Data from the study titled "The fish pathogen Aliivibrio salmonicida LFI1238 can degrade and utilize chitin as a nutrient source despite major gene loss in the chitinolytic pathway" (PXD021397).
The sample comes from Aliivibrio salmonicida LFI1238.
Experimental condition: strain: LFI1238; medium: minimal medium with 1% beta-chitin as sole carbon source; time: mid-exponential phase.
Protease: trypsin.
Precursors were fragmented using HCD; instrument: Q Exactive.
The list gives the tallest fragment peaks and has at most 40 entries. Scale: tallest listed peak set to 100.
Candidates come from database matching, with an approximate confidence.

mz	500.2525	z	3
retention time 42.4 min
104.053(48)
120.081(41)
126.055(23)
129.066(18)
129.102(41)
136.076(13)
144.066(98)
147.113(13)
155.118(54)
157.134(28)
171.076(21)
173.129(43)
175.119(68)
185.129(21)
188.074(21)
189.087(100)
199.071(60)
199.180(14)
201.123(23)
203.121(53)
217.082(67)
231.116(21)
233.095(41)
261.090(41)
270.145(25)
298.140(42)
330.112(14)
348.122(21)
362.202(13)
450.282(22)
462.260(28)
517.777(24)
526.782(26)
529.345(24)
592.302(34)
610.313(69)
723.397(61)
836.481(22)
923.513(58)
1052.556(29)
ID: DTVMESLLC(cam)FKR [high, 99%]
Modifications: carbamidomethylation on C9; Formula: C64H107N17O20S2; Theoretical neutral mass: 1497.7320 Da; Matched intensity: 72%; Bonds covered: 9 of 11; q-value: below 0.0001; Source protein: Delta-aminolevulinic acid dehydratase (hemB, B6EHB2); Residues: 304-315; Residues whose order the peaks leave open: D1-T2, F10-K11
Peak assignments:
175.119 y(1)
450.282 y(3)
610.313 y(4)
723.397 y(5)
362.202 y(5)(2+)
836.481 y(6)
923.513 y(7)
462.260 y(7)(2+)
1052.556 y(8)
526.782 y(8)(2+)
592.302 y(9)(2+)
217.082 b(2)
517.777 y(8)-H2O(2+)
199.071 b(2)-H2O
298.140 b(3)-H2O
189.087 a(2)
173.129 int TV-CO
201.123 int TV
203.121 int VM-CO
231.116 int VM
233.095 int ME-CO
261.090 int ME
330.112 int MES-H2O
348.122 int MES
104.053 imm(M)
120.081 imm(F)